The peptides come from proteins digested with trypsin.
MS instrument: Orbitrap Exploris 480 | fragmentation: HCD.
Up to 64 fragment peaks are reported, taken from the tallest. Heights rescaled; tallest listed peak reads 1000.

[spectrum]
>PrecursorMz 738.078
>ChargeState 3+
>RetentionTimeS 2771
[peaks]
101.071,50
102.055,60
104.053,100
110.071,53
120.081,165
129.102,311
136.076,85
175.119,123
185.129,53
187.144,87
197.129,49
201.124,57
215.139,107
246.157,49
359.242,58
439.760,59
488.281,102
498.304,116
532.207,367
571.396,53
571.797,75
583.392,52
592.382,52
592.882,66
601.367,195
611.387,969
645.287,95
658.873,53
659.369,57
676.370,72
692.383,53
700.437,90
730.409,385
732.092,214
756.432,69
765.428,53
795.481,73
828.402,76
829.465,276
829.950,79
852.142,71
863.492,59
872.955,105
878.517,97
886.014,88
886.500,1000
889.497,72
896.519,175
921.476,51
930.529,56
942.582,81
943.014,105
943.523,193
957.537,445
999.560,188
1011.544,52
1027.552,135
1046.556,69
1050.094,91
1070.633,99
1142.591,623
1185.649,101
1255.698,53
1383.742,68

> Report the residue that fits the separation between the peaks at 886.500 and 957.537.
The spacing of 71.037 matches alanine (A), whose residue mass is 71.037.

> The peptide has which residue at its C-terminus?
Residue: arginine (R).

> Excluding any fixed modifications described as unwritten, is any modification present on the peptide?
The answer is no.

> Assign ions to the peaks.
175.12: y1 +R | 246.16: y2 +A | 359.24: y3 +L | 488.28: y4 +E | 601.37: y5 +I | 730.41: y6 +E | 886.50: y8 +GV | 957.54: y9 +A | 1070.63: y10 +L | 1185.65: y11 +D | 498.30: b4 | 611.39: b5 +I | 795.48: b7 +PS | 896.52: b8 +T | 1027.55: b9 +M | 1142.59: b10 +D | 571.80: b10^2 | 1383.74: b13 +LAG | 878.52: b8-H2O | 439.76: b8-H2O^2 | 583.39: a5 | 999.56: a9 | 185.13: internal LA | 532.21: internal PSTMD | 645.29: internal PSTMDL | 102.06: Imm-E | 104.05: Imm-M

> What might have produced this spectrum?
RLDIIPSTMDLAGVEIELAR
Reliability: high, 90%

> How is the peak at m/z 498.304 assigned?
mz=498.304; ion=b4; description=the first 4 residues (RLDI), charge 1+

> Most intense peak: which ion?
m/z 886.500 is assigned as y8, that is, the last 8 residues (GVEIELAR), charge 1+.

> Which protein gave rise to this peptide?
Cobyrinic acid ac-diamide synthase (Amuc_0079, B2ULD5), residues 79 to 98.